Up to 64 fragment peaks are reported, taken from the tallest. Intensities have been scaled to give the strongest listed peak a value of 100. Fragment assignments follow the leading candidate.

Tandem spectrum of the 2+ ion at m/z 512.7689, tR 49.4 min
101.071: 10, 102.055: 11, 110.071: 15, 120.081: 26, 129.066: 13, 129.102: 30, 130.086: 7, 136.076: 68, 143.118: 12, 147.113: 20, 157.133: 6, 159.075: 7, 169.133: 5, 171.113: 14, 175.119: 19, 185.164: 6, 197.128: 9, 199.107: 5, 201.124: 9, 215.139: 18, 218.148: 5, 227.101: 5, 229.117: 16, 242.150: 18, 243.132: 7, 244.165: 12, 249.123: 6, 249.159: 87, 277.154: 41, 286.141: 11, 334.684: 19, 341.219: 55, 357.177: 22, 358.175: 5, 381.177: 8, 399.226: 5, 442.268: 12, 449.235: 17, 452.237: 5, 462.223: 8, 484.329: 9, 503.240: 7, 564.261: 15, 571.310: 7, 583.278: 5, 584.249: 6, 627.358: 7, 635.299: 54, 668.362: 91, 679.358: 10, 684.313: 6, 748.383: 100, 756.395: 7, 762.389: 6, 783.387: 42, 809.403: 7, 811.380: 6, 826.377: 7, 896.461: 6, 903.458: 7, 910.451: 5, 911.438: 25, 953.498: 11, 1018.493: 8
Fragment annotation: 668.362: y(6), 341.219: y(3), 783.387: y(7), 277.154: y(5)-H2O++, 129.102: y(1)-H2O, 357.177: b(4), 147.113: y(1), 334.684: y(6)++, 242.150: b(3), 129.066: b(2), 442.268: y(4), 244.165: y(2), 286.141: GLD internal, 102.055: immonium E, 953.498: y(9), 101.071: a(2), 130.086: y(1)-NH3, 571.310: y(5), 896.461: y(8), 684.313: b(7), 583.278: b(6)
Shortlist: {"AGLDPETPPK": "99%"}
Mods: none; Calculated mass: 1023.5237 Da; Precursor error: -0.4 ppm; Explained intensity: 40%; Bond coverage: 9 of 9; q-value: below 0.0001; Neutral mass: 1023.523 Da; Order not fixed by the main ion series: none

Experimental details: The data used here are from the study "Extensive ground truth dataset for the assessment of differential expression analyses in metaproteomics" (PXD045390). Proteins were subjected to digestion with trypsin. Instrument: Orbitrap Exploris 480; fragmentation: HCD.